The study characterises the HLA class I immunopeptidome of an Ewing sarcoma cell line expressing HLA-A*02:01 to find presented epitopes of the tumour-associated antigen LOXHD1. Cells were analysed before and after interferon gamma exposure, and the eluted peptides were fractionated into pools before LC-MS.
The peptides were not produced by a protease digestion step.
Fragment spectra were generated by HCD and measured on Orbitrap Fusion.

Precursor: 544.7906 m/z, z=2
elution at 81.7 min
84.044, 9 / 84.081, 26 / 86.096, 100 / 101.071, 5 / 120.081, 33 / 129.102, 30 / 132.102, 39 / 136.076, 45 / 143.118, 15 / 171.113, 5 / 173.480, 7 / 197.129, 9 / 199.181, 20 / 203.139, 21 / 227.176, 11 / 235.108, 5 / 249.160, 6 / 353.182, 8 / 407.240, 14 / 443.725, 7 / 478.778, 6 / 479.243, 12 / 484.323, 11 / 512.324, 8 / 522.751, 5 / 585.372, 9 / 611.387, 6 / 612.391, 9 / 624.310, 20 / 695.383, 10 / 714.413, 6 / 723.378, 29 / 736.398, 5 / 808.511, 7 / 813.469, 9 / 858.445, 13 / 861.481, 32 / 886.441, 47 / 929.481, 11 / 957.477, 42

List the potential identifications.
(-17.03)-QLQDRVYAL (99%)

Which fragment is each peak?
84.044: a1
86.096: immonium L/I
101.071: immonium Q
132.102: y1
136.076: immonium Y
197.129: a2
203.139: y2
235.108: int(YA)
353.182: b3
443.725: b7++
479.243: b8++
624.310: b5
695.383: a6
723.378: b6
736.398: y6
858.445: a7
886.441: b7
929.481: a8
957.477: b8

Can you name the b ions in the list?
b3, b5, b6, b7 and b8.

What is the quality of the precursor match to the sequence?
Error in ppm: +0.4 (calculated m/z 544.7904).

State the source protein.
Transmembrane and coiled-coil domain-containing protein 6 (TMCO6, Q96DC7), residues 478 to 486.

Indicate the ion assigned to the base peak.
The peak at m/z 86.096 belongs to immonium L/I, i.e. the immonium ion of leucine or isoleucine.